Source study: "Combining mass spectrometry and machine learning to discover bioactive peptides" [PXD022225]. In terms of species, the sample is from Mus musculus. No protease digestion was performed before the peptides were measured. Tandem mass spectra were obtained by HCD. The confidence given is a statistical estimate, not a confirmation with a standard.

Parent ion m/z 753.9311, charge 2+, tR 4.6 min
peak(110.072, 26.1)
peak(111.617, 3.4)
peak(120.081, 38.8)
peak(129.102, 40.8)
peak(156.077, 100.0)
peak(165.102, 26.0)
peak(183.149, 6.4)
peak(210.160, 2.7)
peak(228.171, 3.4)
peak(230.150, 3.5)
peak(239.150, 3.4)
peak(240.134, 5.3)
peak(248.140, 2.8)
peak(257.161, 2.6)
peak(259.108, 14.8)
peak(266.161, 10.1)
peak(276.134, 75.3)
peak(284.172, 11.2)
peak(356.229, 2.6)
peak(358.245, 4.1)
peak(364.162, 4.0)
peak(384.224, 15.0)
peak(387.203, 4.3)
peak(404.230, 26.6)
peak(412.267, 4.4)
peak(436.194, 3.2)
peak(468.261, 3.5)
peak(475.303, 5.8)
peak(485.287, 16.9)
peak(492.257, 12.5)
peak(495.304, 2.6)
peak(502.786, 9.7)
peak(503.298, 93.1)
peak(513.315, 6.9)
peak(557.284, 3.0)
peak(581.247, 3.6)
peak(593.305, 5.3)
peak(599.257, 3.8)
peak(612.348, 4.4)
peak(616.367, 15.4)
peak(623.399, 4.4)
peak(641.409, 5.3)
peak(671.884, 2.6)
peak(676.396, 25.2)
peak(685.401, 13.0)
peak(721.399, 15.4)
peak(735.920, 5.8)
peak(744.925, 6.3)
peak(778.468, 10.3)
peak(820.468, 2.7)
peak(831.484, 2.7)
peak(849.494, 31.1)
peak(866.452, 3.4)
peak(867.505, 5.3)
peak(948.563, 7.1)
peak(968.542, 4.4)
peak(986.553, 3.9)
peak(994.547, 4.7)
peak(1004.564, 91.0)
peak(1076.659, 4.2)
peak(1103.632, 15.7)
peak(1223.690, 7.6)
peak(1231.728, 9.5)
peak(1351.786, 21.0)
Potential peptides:
* FQKVPEHKTKKH (almost certain, 99%)
Modifications: none | Precursor mass error: +0.6 ppm | Precursor neutral mass: 1505.848 Da | Order taken from the database: F1-Q2, P5-E6
Peaks accounted for:
mz,ion
156.077,y1
284.172,y2
412.267,y3
513.315,y4
641.409,y5
778.468,y6
1004.564,y8
502.786,y8++
1103.632,y9
1231.728,y10
616.367,y10++
276.134,b2
404.230,b3
503.298,b4
866.452,b7
994.547,b8
1223.690,b10
612.348,b10++
1351.786,b11
676.396,b11++
266.161,y2-H2O
495.304,y4-H2O
623.399,y5-H2O
986.553,y8-H2O
671.884,y11-NH3++
259.108,b2-NH3
387.203,b3-NH3
485.287,b4-H2O
248.140,a2
475.303,a4
744.925,parent-H2O++
228.171,int(KV)
230.150,int(KT)
257.161,int(QK)
356.229,int(QKV)
358.245,int(KTK)
364.162,int(PEH)
492.257,int(PEHK)
593.305,int(PEHKT)
721.399,int(PEHKTK)
110.072,imm. H
120.081,imm. F